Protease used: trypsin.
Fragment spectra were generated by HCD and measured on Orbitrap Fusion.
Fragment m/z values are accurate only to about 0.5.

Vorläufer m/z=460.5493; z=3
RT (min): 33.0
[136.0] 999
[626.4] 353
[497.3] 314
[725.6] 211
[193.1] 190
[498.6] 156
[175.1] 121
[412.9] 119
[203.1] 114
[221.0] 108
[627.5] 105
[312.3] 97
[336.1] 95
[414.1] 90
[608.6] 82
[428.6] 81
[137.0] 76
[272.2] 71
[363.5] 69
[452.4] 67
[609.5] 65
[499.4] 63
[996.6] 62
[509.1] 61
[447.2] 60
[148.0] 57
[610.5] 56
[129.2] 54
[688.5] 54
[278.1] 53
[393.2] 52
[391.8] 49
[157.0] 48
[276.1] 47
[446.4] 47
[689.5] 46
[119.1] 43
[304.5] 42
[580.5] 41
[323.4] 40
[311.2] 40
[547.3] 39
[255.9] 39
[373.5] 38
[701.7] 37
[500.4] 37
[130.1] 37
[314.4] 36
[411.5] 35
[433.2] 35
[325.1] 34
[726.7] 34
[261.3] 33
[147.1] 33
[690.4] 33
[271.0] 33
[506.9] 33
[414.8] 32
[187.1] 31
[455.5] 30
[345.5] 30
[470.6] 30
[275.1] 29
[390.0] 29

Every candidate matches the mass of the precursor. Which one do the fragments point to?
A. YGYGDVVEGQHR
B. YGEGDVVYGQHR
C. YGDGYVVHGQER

The peptide is YGYGDVVEGQHR (A).

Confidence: very high
Assignments:
136.0,immonium Y
175.1,y1
193.1,a2
203.1,b2-H2O
221.0,b2
312.3,y2
363.5,y6^2
412.9,y7^2
497.3,y4
498.6,y9^2
580.5,y10^2
608.6,y11^2 or y5-H2O
626.4,y5
627.5,y5 isotope
725.6,y6
726.7,y6 isotope
996.6,y9